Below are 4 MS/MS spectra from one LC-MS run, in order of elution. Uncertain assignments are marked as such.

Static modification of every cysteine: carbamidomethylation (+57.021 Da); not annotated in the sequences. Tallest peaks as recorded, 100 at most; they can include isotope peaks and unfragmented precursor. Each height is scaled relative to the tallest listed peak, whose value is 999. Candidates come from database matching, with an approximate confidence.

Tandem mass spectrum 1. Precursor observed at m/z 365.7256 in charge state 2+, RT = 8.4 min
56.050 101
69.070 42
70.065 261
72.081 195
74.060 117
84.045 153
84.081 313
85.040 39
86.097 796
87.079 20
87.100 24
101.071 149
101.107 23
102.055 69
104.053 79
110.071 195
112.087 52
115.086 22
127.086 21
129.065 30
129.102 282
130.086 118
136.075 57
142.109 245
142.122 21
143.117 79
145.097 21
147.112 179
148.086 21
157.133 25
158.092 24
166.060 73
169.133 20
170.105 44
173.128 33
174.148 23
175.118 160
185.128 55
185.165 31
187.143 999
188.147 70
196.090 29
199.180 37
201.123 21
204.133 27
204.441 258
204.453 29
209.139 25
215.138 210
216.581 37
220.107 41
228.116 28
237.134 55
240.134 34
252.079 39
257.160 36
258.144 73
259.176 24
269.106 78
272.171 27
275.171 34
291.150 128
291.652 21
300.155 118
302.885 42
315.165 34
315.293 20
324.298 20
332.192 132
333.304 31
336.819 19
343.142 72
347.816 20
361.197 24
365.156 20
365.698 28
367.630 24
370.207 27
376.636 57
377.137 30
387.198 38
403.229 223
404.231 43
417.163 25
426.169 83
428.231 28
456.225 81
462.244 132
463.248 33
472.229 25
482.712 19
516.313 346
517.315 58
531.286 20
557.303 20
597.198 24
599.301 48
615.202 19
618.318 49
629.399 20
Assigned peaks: y1+ +K 147.112, y2+ +Q 275.171, y3+ +G 332.192, y4+ +A 403.229, y5+ +I 516.313, y6+ +L 629.399, b2+ +TL 215.138, y1-H2O+ 129.102, y1-NH3+ 130.086, y2-H2O+ 257.160, y2-NH3+ 258.144, y3-NH3+ 315.165, a1+ 74.060, a2+ 187.143, internal-IAGQ 370.207, Imm-Q-NH3 84.045, Imm-K-NH3 84.081, Imm-L/I 86.097, Imm-Q 101.071, Imm-K 101.107, Imm-L/I M+1 87.100, a2+ M+1 188.147, y4+ M+1 404.231, y5+ M+1 517.315
Proposed peptides:
- TLIAGQK - very high
Protein match: E3 ubiquitin-protein ligase UBR5 (Ubr5, Q80TP3)

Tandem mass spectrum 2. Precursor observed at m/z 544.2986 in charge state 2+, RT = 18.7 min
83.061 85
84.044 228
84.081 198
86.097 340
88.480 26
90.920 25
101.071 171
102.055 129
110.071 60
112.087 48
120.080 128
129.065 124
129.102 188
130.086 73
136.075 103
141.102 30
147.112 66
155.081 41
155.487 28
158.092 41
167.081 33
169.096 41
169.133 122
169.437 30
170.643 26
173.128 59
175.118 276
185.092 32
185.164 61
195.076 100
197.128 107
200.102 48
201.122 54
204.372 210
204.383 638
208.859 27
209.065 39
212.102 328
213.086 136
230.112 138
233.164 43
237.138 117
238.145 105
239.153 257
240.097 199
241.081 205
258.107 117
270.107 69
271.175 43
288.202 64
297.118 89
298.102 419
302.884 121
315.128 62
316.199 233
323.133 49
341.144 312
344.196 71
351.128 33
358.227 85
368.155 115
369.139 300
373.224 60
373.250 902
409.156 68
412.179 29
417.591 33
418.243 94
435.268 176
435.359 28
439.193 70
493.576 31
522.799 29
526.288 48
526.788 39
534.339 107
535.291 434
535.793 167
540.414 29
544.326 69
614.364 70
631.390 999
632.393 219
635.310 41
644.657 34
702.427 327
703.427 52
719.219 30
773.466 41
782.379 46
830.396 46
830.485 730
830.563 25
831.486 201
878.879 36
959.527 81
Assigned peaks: y1+ +R 175.118, y2+ +I 288.202, y3+ +F 435.268, y4+ +V 534.339, y5+ +P 631.390, y5++ 316.199, y6+ +A 702.427, y7+ +A 773.466, y8+ +G 830.485, y9+ +E 959.527, b2+ +QE 258.107, b3+ +G 315.128, y1-NH3+ 158.092, y2-NH3+ 271.175, y3-NH3+ 418.243, y5-NH3+ 614.364, b2-H2O+ 240.097, b2-NH3+ 241.081, b3-H2O+ 297.118, b3-NH3+ 298.102, b4-H2O+ 368.155, b4-NH3+ 369.139, b5-H2O+ 439.193, b7-H2O+ 635.310, b8-H2O+ 782.379, a1+ 101.071, a2+ 230.112, prec-H2O++ 535.291, internal-GA 129.065, internal-AP-CO 141.102, internal-AP 169.096, internal-PV-CO 169.133, internal-PV 197.128, internal-GAA 200.102, internal-PVF 344.196, Imm-E-H2O 84.044, Imm-L/I 86.097, Imm-E 102.055, Imm-R-NH3 112.087, Imm-F 120.080, prec-H2O++ M+1 535.793, y5+ M+1 632.393, y6+ M+1 703.427, y8+ M+1 831.486
Proposed peptides:
- QEGAAPVFIR - very high
Protein match: Titin (Ttn, A2ASS6)

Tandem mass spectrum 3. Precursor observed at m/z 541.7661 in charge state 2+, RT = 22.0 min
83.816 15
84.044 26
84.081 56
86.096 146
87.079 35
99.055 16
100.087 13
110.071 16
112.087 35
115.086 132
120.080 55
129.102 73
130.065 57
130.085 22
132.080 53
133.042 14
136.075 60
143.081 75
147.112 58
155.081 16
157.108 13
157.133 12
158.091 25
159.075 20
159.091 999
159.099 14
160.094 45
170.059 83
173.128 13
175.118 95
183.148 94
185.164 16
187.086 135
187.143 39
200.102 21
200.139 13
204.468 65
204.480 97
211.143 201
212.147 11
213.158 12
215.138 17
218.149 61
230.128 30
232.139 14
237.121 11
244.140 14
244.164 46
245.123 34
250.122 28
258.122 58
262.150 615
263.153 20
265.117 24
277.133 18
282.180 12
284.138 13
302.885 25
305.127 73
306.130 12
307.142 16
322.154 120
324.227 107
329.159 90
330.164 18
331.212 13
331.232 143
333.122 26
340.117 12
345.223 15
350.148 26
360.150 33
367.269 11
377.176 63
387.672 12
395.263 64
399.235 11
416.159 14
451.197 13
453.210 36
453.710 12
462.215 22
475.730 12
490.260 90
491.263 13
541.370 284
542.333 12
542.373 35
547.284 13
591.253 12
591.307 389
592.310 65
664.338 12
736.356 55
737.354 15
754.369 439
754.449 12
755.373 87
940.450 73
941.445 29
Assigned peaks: y1+ +R 175.118, y2+ +S 262.150, y3+ +D 377.176, y4+ +I 490.260, y5+ +T 591.307, y6+ +Y 754.369, y7+ +W 940.450, b2+ +AA 143.081, b3+ +W 329.159, y1-H2O+ 157.108, y1-NH3+ 158.091, y2-H2O+ 244.140, y2-NH3+ 245.123, y3-NH3+ 360.150, y4-NH3++ 237.121, y6-H2O+ 736.356, y7-NH3++ 462.215, a2+ 115.086, internal-TI-CO 187.143, internal-TI 215.138, internal-AW-CO 230.128, internal-AW 258.122, internal-YT 265.117, internal-WY-CO 322.154, internal-TID 330.164, internal-WY 350.148, internal-WYT 451.197, Imm-L/I 86.096, Imm-R-NH3 112.087, Imm-Y 136.075, Imm-W 159.091, Imm-W M+1 160.094, y2+ M+1 263.153, y4+ M+1 491.263, y5+ M+1 592.310, y6-H2O+ M+1 737.354, y6+ M+1 755.373, y7+ M+1 941.445
Proposed peptides:
- AAWYTIDSR - very high
Protein match: Titin (Ttn, A2ASS6)

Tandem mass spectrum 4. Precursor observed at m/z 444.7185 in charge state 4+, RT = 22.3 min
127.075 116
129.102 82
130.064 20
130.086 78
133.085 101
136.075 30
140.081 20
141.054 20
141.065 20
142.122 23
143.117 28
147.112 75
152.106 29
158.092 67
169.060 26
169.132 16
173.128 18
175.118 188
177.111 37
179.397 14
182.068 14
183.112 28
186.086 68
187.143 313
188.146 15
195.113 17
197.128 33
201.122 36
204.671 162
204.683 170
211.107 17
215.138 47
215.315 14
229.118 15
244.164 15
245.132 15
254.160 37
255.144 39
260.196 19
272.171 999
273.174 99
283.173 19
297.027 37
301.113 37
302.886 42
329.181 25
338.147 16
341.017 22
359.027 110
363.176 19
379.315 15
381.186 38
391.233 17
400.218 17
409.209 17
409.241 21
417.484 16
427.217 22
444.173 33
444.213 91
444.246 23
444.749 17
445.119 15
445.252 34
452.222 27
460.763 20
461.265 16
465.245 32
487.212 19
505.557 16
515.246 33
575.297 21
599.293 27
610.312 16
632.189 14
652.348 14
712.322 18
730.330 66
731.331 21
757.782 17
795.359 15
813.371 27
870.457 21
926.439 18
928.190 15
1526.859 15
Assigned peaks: y1+ +R 175.118, y2+ +P 272.171, y5+ +HKD 652.348, y7+ +FA 870.457, b2+ +TL 215.138, b3+ +N 329.181, b4+ +A 400.218, b5+ +D 515.246, y1-NH3+ 158.092, y2-H2O+ 254.160, y2-NH3+ 255.144, y7-NH3++ 427.217, b2-H2O+ 197.128, b6-H2O+ 610.312, a2+ 187.143, internal-NA 186.086, internal-DL-CO 201.122, internal-DL 229.118, internal-LM 245.132, internal-NAD 301.113, internal-HKD 381.186, internal-AHKD 452.222, a2+ M+1 188.146, y2+ M+1 273.174
Proposed peptides:
- TLNADLMM(+15.99)FAHKDPR - low
- TLNADLM(+15.99)MFAHKDPR - low
Positional isomers that this scan does not fully resolve.
Protein match: Laminin subunit alpha-2 (Lama2, Q60675)

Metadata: Derived from Mus musculus. Sample details: genotype: wild type; treatment: anti-DBT antibody pull-down. The proteins were cleaved with trypsin. Acquisition: HCD on Q Exactive.